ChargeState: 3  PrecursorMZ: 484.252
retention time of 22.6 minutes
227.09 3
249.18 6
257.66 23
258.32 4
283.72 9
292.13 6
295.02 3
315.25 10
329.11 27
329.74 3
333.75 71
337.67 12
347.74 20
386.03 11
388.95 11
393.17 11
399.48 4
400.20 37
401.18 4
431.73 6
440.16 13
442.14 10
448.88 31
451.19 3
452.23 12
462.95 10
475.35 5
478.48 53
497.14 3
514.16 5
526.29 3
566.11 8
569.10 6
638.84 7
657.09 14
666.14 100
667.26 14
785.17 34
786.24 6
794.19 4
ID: (tmt)-VAPC(cam)QPEGAHR (prob. 0.99)
Modified residues: a TMT 6/10/11-plex tag on the N-terminus and carbamidomethylation on C4
Calculated mass: 1449.7350 Da
Matched intensity: 67%
Cleavages seen: 8 of 10
Stretches of unproven order: G8-H10
Fragment matches: {"440.16": "y4", "569.10": "y5", "666.14": "y6", "333.75": "y6^2", "794.19": "y7", "329.11": "b1", "400.20": "b2", "497.14": "b3", "657.09": "b4", "785.17": "b5", "393.17": "b5^2", "442.14": "b6^2", "638.84": "b10^2", "295.02": "y2-NH3", "478.48": "parent-H2O^3", "401.18": "b2+i", "667.26": "y6+i", "786.24": "b5+i"}

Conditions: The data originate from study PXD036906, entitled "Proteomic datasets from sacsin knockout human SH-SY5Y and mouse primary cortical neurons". The sample originates from Mus musculus. Digest: trypsin. Method used for fragmentation: CID. Fragment masses are of low resolution, good to about 0.5 m/z.